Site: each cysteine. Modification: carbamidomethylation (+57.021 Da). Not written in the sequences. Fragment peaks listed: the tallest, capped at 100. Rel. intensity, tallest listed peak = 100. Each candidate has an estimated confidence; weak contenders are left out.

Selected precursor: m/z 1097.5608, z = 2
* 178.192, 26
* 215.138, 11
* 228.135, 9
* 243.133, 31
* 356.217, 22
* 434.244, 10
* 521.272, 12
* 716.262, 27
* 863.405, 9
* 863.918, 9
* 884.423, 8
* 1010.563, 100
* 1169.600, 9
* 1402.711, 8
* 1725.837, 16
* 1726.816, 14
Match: ELLIPCSAQGDPPPVVSWTK
Probability correct: 0.90
Alternative assignments: none in contention
PTMs: only the fixed ones | Chemical formula: C99H156N24O30S | Matched intensity: 66% | Bonds covered: 6 of 19 | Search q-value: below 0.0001 | Species: Homo sapiens | Neutral mass: 2193.107 Da | Stretches of unproven order: E1-L2, P5-D11, P12-V16, W18-K20
Explained peaks: 1010.563 y9+ | 243.133 b2+ | 356.217 b3+ | 1725.837 y16+ | 521.272 y4+ | 215.138 a2+ | 434.244 y3+ | 863.405 y16++

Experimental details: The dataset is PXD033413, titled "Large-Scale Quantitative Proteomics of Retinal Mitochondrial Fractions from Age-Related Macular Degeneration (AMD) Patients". The sample originates from Homo sapiens. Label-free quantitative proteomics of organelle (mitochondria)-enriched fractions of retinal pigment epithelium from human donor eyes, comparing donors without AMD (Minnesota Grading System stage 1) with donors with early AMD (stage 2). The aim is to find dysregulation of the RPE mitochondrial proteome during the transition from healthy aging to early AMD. Recorded for this sample: material: retinal pigment epithelium, organelle-enriched fraction; clinical group: early AMD (Minnesota Grading System stage 2). Digestion enzyme: trypsin. Acquired on Orbitrap Fusion Lumos.